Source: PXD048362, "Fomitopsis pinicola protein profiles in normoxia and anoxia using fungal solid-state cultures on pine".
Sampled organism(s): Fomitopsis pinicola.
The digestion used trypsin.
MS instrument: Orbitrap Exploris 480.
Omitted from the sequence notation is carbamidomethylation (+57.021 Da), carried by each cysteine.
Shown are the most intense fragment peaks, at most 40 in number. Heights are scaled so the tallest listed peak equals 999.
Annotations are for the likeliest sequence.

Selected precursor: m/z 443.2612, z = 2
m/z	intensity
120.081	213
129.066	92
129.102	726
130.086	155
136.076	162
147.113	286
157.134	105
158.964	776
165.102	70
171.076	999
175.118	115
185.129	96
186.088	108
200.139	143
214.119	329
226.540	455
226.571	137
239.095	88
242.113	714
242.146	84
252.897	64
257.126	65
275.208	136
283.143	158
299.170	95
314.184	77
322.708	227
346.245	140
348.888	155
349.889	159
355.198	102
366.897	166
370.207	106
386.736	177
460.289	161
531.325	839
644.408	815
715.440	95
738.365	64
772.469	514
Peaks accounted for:
147.113  y1 +K
275.208  y2 +K
346.245  y3 +A
460.289  y4 +N
531.325  y5 +A
644.408  y6 +L
322.708  y6(2+)
715.440  y7 +A
772.469  y8 +G
386.736  y8(2+)
171.076  b2 +(+42.01)-AG
242.113  b3 +A
355.198  b4 +L
370.207  b8(2+)
129.102  y1-18
130.086  y1-17
214.119  a3
129.066  GA internal
157.134  AL-28 internal
185.129  AL internal
186.088  AN internal
200.139  AK internal
257.126  ANA internal
299.170  LAN internal
314.184  NAK internal
ID: (+42.01)-AGALANAKK 99%
Molecular formula: C38H68N12O12
Intensity explained: 72%
Neutral mass: 884.508 Da
Order not shown by the fragments: none